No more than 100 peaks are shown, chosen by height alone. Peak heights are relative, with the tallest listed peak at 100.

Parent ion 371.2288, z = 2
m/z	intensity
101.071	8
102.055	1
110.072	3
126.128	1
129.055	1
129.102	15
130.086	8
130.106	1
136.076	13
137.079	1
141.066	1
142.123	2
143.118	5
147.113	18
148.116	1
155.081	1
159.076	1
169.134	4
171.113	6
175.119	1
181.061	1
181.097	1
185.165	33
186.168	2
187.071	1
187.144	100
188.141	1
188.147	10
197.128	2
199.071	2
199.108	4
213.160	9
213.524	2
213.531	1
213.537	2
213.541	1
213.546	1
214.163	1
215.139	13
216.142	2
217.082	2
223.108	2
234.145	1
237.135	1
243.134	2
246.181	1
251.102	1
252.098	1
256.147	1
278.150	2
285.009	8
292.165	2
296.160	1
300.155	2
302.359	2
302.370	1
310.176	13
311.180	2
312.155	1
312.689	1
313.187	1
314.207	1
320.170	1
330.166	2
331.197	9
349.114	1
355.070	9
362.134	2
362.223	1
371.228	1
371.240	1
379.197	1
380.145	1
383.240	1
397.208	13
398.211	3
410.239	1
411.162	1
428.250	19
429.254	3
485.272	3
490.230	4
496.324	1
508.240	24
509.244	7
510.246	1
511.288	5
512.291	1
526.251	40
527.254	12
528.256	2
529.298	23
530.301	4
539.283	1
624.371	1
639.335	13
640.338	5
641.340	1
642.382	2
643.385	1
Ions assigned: 129.10 = y1-H2O | 130.09 = y1-NH3 | 130.11 = y1-H2O isotope | 147.11 = y1 | 148.12 = y1 isotope | 185.17 = a2 | 186.17 = a2 isotope | 213.16 = b2 | 234.15 = y2 | 256.15 = y5-H2O++ | 278.15 = TPP-H2O internal | 296.16 = TPP internal | 312.69 = y6-H2O++ | 313.19 = y3-H2O | 314.21 = b3 | 331.20 = y3 | 362.22 = prec-H2O++ | 371.23 = prec++ | 410.24 = y4-H2O | 428.25 = y4 | 429.25 = y4 isotope | 511.29 = y5-H2O | 512.29 = y5-H2O isotope | 529.30 = y5 | 530.30 = y5 isotope | 624.37 = y6-H2O | 642.38 = y6 | 643.39 = y6 isotope
Best match: VITPPSK
P(correct): 99%
PTMs: none | Elemental formula: C34H60N8O10 | Monoisotopic mass: 740.4432 Da | Precursor error: -0.3 ppm | Backbone bonds with an ion: 6 of 6 | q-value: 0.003 | Neutral mass: 740.443 Da | Order not fixed by the main ion series: none

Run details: organism=Legionella pneumophila. Proteins were cut into peptides with trypsin. Instrument = Q Exactive; fragmentation = HCD.